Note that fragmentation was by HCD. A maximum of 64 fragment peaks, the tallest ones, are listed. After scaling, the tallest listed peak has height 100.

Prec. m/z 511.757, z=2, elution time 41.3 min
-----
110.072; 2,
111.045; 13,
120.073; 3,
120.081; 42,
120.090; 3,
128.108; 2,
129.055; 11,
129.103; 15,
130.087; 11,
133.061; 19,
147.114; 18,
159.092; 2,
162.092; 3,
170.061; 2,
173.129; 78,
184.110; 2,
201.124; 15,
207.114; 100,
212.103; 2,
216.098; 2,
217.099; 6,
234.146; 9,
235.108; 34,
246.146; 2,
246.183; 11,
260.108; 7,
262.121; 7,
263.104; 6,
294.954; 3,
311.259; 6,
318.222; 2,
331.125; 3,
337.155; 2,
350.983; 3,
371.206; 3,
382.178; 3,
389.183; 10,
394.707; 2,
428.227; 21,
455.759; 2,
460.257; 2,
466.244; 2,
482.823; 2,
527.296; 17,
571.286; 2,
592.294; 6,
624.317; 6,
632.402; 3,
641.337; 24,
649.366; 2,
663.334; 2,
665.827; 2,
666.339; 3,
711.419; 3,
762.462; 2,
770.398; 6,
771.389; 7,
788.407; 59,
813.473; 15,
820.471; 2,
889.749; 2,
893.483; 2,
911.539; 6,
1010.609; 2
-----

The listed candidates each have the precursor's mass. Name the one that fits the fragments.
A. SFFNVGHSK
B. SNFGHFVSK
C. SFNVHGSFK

Choice A (SFFNVGHSK). For the b and y ions, the match counts are 10 for A, 2 for B and 4 for C.

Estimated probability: 99%
Matched peaks: a2 207.11; y7 788.41; imm. F 120.08; b2 235.11; y6 641.34; y4 428.23; y1 147.11; y5 527.30; y1-H2O 129.10; y1-NH3 130.09; y2 234.15; int(FN) 262.12; y7-NH3 771.39; y6-NH3 624.32; b2-H2O 217.10; y7-H2O 770.40; y3 371.21; b3 382.18; imm. H 110.07; y7²⁺ 394.71